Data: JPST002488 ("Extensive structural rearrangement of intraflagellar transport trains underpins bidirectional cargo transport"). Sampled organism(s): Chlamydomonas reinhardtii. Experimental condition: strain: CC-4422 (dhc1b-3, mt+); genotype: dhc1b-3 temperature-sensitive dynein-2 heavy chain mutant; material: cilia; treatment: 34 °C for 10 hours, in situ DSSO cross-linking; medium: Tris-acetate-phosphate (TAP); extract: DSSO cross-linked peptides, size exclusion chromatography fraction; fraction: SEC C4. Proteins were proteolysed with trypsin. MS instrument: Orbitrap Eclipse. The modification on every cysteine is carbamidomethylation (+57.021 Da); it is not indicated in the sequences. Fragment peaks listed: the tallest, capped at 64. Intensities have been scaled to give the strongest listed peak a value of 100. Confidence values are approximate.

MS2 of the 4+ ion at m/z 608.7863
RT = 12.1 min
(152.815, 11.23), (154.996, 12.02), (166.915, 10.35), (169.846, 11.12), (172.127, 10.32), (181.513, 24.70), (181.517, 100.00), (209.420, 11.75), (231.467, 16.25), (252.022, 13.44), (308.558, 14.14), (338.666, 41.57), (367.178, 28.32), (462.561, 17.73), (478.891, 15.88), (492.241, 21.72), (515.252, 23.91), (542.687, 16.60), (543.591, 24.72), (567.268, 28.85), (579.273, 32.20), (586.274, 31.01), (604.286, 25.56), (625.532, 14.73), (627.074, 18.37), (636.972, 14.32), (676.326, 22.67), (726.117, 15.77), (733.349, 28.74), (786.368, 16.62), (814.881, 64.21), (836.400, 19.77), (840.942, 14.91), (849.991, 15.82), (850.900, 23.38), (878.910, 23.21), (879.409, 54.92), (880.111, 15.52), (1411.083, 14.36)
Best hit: HGRPDQTRPQPDGEGAGPSGSGSGK
Confidence in the match: 90%
Modifications: none | Molecular formula: C97H154N36O38 | Calculated monoisotopic mass: 2431.1225 Da | Intensity explained: 44% | Bonds covered: 7 of 24 | Protein: tRNA (guanine(26)-N(2))-dimethyltransferase (CHLRE_10g422000v5, A0A2K3D992) | Species: Chlamydomonas reinhardtii | Stretches of unproven order: H1-D12, G13-E14, G20-K25
Labelled peaks:
492.24 → y(6)
579.27 → y(7)
676.33 → y(8)
338.67 → y(8)^2
733.35 → y(9)
367.18 → y(9)^2
462.56 → b(12)^3
786.37 → b(14)^2
814.88 → b(15)^2
543.59 → b(15)^3
567.27 → b(16)^3
878.91 → b(17)^2
586.27 → b(17)^3
604.29 → p-H2O^4